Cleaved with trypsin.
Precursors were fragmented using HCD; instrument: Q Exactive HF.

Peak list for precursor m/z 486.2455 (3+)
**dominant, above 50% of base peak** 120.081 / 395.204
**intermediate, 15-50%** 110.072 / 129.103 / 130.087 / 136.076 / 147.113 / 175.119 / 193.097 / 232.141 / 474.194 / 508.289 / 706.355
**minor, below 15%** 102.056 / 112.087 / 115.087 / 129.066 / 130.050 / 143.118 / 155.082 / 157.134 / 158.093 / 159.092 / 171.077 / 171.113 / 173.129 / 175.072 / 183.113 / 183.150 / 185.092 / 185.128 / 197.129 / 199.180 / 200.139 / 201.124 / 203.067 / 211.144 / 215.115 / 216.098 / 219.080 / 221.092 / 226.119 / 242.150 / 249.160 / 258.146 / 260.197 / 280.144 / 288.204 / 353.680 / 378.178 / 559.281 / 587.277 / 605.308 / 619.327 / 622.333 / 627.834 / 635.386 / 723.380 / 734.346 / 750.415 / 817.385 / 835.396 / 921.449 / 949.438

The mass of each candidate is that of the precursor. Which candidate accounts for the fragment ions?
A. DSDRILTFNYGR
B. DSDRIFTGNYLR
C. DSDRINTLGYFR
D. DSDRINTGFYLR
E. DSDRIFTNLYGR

DSDRIFTNLYGR, option E.

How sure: 99%
Peak identities:
112.09	Imm-R-NH3
120.08	Imm-F
136.08	Imm-Y
158.09	y(1)-NH3+
175.07	a(2)+
175.12	y(1)+
193.10	int YG-CO
203.07	b(2)+
215.12	y(2)-NH3+
216.10	int TN
221.09	int YG
232.14	y(2)+
353.68	y(6)-NH3++
378.18	y(3)-NH3+
395.20	y(3)+
474.19	b(4)+
508.29	y(4)+
559.28	a(5)+
587.28	b(5)+
605.31	y(5)-NH3+
619.33	y(10)-NH3++
622.33	y(5)+
627.83	y(10)++
706.36	y(6)-NH3+
723.38	y(6)+
734.35	b(6)+
817.39	b(7)-H2O+
835.40	b(7)+
921.45	a(8)+
949.44	b(8)+